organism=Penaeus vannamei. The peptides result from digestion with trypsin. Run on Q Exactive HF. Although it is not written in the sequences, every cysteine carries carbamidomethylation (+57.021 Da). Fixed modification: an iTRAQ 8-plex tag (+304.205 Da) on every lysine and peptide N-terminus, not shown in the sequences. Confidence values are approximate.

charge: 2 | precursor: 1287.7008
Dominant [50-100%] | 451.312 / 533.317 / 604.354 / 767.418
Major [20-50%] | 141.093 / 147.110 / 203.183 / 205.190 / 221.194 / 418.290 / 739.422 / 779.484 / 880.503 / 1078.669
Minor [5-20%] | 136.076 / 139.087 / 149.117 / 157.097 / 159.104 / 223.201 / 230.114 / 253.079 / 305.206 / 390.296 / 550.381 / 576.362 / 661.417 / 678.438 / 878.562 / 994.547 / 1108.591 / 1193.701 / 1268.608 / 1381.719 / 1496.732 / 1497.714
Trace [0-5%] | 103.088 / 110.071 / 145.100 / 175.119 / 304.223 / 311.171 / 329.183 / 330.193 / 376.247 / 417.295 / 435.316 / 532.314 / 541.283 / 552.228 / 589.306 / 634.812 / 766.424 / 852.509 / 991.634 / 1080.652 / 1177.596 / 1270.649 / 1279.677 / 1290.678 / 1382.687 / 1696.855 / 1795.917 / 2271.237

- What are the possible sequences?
  1. LDAYINNCLN[Deamidated]SLVTQVK (confidence 99%)

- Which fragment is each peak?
  Y immonium at 136.076 | int TQ at 230.114 | a1 at 390.296 | b1 at 418.290 | y1 at 451.312 | b2 at 533.317 | y2 at 550.381 | a3 at 576.362 | b3 at 604.354 | y3-NH3 at 661.417 | y3 at 678.438 | a4 at 739.422 | b4 at 767.418 | y4 at 779.484 | a5 at 852.509 | y5 at 878.562 | b5 at 880.503 | y6 at 991.634 | b6 at 994.547 | y7 at 1078.669 | b7 at 1108.591 | y8 at 1193.701 | b8 at 1268.608 | b9 at 1381.719 | b10 at 1496.732 | b12 at 1696.855 | b13 at 1795.917

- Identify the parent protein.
  GH5 family protein GH5E (C7M84_015683, A0A423SQ44), residues 205 to 221.

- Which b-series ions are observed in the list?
  b1, b2, b3, b4, b5, b6, b7, b8, b9, b10, b12 and b13.

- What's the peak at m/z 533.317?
  The signal at m/z 533.317 is annotated b2: the first 2 residues (LD), charge 1+.